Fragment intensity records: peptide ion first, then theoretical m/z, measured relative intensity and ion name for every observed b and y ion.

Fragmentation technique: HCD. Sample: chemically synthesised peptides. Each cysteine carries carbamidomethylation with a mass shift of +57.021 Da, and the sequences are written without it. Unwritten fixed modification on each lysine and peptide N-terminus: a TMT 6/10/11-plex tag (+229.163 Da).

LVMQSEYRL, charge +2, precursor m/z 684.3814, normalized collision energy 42
132.102 3 y1
288.203 12 y2
343.254 100 b1
442.323 78 b2
451.266 51 y3
573.363 45 b3
580.309 3 y4
618.834 5 b8^2+
667.341 6 y5
701.422 31 b4
788.454 20 b5
795.400 5 y6
917.496 20 b6
926.440 9 y7
1025.508 18 y8
1080.560 7 b7

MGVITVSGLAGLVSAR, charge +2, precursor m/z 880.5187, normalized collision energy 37
175.119 59 y1
246.156 8 y2
361.211 48 b1
418.232 54 b2
432.257 5 y4
517.301 100 b3
545.341 4 y5
630.385 50 b4
673.399 12 y7
731.432 45 b5
786.483 8 y8
830.501 22 b6
843.505 18 y9
917.533 20 b7
930.537 47 y10
974.554 31 b8
1029.605 31 y11
1087.638 18 b9
1130.653 65 y12
1158.675 13 b10
1215.697 22 b11
1243.737 57 y13
1328.781 8 b12
1342.805 13 y14
1399.827 51 y15
1427.849 5 b13

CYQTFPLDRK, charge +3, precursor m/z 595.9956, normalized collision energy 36
266.692 100 y2^2+
376.276 46 y1
390.201 23 b1
429.274 15 y5^2+
502.808 8 y6^2+
532.377 15 y2
553.264 23 b2
617.361 15 y8^2+
681.323 38 b3
698.893 31 y9^2+
782.370 54 b4
857.541 23 y5
929.439 38 b5
1254.603 23 b8

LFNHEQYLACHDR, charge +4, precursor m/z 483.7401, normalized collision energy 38
175.119 38 y1
214.106 14 y3^2+
290.146 24 y2
294.121 12 y4^2+
329.640 8 y5^2+
343.254 19 b1
371.216 31 b4^2+
386.182 4 y6^2+
427.205 45 y3
435.737 59 b5^2+
467.714 3 y7^2+
490.323 19 b2
499.766 100 b6^2+
581.298 35 b7^2+
587.235 43 y4
604.366 59 b3
637.840 3 b8^2+
658.273 47 y5
664.794 1 y10^2+
673.359 1 b9^2+
741.424 7 b4
771.357 15 y6
870.467 6 b5
934.420 7 y7
998.526 2 b6
1062.479 1 y8

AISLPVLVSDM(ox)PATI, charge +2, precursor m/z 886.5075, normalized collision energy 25
233.150 12 y2
301.207 2 b1
304.187 1 y3
401.239 100 y4
414.291 7 b2
501.323 5 b3
548.275 9 y5
614.407 42 b4
663.302 2 y6
711.460 1 b5
750.334 11 y7
810.529 30 b6
849.402 4 y8
923.613 38 b7
962.486 4 y9
1022.681 82 b8
1109.713 12 b9
1158.608 4 y11
1224.740 18 b10
1371.776 48 b11

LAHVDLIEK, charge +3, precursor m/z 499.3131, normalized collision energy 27
276.179 23 b3^2+
309.705 2 y3^2+
325.713 9 b4^2+
343.254 1 b1
376.276 18 y1
383.226 100 b5^2+
414.291 8 b2
439.768 51 b6^2+
496.311 10 b7^2+
505.318 64 y2
551.350 21 b3
560.832 4 b8^2+
618.402 26 y3
650.419 2 b4
731.486 9 y4
765.446 3 b5
846.513 13 y5
878.530 2 b6

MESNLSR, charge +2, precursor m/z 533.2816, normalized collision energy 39
175.119 94 y1
262.151 10 y2
361.211 23 b1
375.235 8 y3
489.278 5 y4
490.253 43 b2
576.310 31 y5
577.285 27 b3
691.328 100 b4
705.353 19 y6
804.412 31 b5

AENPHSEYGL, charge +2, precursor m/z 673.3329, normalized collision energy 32
189.123 3 y2
301.207 2 b1
352.187 10 y3
389.706 41 b5^2+
430.250 7 b2
433.222 58 b6^2+
481.229 1 y4
497.743 100 b7^2+
544.293 38 b3
568.261 2 y5
579.275 35 b8^2+
607.786 29 b9^2+
641.346 7 b4
705.320 2 y6
778.405 13 b5
802.373 3 y7
865.437 3 b6
994.479 2 b7